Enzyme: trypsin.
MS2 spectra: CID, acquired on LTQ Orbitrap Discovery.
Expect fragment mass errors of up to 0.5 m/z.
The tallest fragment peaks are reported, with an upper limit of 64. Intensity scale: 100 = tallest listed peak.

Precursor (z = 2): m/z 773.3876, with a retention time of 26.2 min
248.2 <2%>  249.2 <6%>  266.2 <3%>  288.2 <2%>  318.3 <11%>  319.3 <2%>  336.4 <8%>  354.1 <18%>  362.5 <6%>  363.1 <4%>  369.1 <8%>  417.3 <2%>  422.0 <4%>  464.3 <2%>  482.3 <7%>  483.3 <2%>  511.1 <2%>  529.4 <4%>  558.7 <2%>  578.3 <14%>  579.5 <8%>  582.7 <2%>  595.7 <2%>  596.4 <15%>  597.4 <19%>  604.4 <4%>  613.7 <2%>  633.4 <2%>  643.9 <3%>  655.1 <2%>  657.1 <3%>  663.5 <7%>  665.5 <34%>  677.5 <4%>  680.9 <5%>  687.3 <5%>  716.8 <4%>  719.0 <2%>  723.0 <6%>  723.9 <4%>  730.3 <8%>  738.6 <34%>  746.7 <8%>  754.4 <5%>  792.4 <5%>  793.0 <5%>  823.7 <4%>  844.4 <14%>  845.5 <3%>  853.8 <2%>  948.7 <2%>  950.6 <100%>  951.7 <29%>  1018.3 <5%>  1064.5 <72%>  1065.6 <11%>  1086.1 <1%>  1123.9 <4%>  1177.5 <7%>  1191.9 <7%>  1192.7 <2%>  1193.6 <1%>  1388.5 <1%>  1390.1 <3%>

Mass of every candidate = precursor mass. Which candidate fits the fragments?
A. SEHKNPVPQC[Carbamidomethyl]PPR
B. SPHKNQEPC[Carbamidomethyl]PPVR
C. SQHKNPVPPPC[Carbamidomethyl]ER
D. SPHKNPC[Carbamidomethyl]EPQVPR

Choice A, SEHKNPVPQC[Carbamidomethyl]PPR. b and y ions matched: 15 for A, 3 for B, 8 for C and 5 for D.

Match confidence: 99%
Fragment annotation:
950.6	y_8
1064.5	y_9
665.5	y_11(2+)
951.7	y_8 13C
354.1	b_3
596.4	b_5
578.3	b_5-H2O
1065.6	y_9 13C
1177.5	b_10
482.3	b_4
754.4	y_6
792.4	b_7
529.4	y_4
483.3	b_4 13C